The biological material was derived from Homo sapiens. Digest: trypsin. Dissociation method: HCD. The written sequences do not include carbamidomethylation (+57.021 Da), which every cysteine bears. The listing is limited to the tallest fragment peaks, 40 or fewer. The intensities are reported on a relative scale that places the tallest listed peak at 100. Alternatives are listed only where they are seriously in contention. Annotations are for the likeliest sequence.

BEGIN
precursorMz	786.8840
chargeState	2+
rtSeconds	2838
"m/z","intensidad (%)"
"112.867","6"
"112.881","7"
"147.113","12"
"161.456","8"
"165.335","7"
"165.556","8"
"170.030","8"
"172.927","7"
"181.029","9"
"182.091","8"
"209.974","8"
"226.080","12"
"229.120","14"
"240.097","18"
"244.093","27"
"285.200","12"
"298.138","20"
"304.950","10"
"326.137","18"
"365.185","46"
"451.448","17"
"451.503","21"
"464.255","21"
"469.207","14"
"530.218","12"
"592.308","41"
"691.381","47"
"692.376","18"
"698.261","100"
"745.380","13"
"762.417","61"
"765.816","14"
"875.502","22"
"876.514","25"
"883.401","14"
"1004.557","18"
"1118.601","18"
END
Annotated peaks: y1+ = 147.113; internal EN-H2O = 226.080; internal VE = 229.120; internal EN = 244.093; a3+ = 298.138; b3+ = 326.137; y3+ = 365.185; y4+ = 464.255; y5+ = 592.308; y6+ = 691.381; b6+ = 698.261; y7-NH3+ = 745.380; y7+ = 762.417; y8+ = 875.502; y9+ = 1004.557; y10+ = 1118.601
Match: (-17.03)-QDVENELAVQVSMK
Certainty: near certain
Mods: cyclisation to pyroglutamate on the N-terminus | Chemical formula: C66H109N17O25S | Mass error: +2.1 ppm | Matched intensity: 66% | Neutral mass: 1571.753 Da | Order taken from the database: Q1-V3, S12-M13